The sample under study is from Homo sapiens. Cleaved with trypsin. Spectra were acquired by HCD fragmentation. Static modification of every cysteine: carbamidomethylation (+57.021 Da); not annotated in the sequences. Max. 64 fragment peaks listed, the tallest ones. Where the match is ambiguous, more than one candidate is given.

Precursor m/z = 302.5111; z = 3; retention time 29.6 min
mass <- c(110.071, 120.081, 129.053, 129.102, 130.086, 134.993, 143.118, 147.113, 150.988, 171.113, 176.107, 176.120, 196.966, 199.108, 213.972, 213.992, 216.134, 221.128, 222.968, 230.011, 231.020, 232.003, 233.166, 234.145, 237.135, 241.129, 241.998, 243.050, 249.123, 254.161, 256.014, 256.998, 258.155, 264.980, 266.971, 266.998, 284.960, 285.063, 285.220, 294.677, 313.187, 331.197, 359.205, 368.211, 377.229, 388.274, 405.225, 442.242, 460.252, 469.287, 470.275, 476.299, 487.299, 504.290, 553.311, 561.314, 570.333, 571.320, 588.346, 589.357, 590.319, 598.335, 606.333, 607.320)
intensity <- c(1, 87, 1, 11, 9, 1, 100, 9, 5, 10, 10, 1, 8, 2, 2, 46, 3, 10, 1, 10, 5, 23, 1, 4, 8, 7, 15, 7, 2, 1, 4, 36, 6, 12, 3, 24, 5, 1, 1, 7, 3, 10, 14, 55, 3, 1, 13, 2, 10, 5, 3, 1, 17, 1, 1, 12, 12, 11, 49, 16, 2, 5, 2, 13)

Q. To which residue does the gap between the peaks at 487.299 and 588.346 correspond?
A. Observed difference: 101.047. Matching residue: threonine (T). Residue mass: 101.048.

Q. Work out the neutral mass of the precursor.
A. By the relation M = (m/z − 1.00728) × 3, M is 904.511 Da.

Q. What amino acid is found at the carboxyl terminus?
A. K, lysine.

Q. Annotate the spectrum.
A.
* 147.113 = y1
* 234.145 = y2
* 331.197 = y3
* 487.299 = y4
* 588.346 = y5
* 294.677 = y5++
* 368.211 = y6++
* 171.113 = b2
* 129.102 = y1-H2O
* 130.086 = y1-NH3
* 216.134 = y2-H2O
* 313.187 = y3-H2O
* 469.287 = y4-H2O
* 470.275 = y4-NH3
* 570.333 = y5-H2O
* 571.320 = y5-NH3
* 359.205 = y6-H2O++
* 143.118 = a2
* 221.128 = internal FT-CO
* 249.123 = internal FT
* 254.161 = internal RP
* 258.155 = internal TR
* 405.225 = internal FTR
* 442.242 = internal TRPS
* 120.081 = F immonium

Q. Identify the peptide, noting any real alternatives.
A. GIFTRPSK
Estimated probability: 99%

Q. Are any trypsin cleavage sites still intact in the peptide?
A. No, none.

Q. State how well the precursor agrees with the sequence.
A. theoretical_mz=302.5116; error=-1.7 ppm.